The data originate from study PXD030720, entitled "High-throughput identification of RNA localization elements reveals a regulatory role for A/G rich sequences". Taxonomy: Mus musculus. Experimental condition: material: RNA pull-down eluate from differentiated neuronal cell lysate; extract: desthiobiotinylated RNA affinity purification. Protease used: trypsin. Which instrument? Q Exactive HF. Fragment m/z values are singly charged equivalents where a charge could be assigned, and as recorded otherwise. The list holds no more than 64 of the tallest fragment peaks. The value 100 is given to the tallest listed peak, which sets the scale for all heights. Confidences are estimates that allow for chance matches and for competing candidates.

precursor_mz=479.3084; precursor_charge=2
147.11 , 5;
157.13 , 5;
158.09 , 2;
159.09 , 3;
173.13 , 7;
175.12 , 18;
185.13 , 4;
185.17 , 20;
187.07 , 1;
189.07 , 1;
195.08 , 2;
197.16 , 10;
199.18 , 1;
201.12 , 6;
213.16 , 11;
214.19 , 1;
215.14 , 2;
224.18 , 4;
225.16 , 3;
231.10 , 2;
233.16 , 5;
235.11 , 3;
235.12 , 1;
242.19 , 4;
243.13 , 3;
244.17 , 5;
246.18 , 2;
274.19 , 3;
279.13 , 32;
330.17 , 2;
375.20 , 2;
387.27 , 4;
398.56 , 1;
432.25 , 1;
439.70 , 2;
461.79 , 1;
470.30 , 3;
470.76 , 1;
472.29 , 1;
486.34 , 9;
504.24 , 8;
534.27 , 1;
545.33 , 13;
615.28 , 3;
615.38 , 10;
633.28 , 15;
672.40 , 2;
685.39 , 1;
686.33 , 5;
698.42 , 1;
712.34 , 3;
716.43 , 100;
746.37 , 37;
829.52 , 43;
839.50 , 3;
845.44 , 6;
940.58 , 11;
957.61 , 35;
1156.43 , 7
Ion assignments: 175.12 (y(1) +R), 274.19 (y(2) +V), 387.27 (y(3) +L), 486.34 (y(4) +V), 615.38 (y(5) +E), 716.43 (y(6) +T), 829.52 (y(7) +I), 242.19 (b(2) +KI), 158.09 (y(1)-NH3), 698.42 (y(6)-H2O), 224.18 (b(2)-H2O), 225.16 (b(2)-NH3), 214.19 (a(2)), 470.30 (parent-H2O^2), 957.61 (parent), 185.17 (internal-VL-CO), 213.16 (internal-VL), 215.14 (internal-IT), 231.10 (internal-TE), 330.17 (internal-TEV)
Rank 1: KITEVLVR (almost certain)
Calculated monoisotopic mass: 956.6019 Da; Precursor error: +0.4 ppm; Backbone bonds with an ion: 7 of 7; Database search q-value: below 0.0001; Organism: Mus musculus; Neutral mass: 956.602 Da